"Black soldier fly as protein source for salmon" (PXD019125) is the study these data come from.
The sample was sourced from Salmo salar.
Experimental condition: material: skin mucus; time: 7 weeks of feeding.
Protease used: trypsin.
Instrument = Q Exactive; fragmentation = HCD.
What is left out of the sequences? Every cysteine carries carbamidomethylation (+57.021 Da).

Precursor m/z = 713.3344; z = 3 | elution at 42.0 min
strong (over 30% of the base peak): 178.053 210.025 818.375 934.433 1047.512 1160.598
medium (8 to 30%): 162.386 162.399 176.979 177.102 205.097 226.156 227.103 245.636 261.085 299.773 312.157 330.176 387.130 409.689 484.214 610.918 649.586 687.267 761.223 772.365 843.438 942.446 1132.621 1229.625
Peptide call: GFLTERDDILCPECGKDI
Match probability: 90%
Alternative assignments: none found
Chemical formula: C90H144N24O32S2
Calculated monoisotopic mass: 2136.9820 Da
Mass error: -0.3 ppm
Share of listed intensity explained: 34%
Bond coverage: 5 of 17
Taxon: Salmo salar
Measured neutral mass: 2136.981 Da
Stretches of unproven order: G1-F2, L3-D8, P12-I18
Explained peaks: {"y7": 818.38, "y7(2+)": 409.69, "b2 +GF": 205.10, "b8": 934.43, "b9 +I": 1047.51, "b10 +L": 1160.60, "a2": 177.10}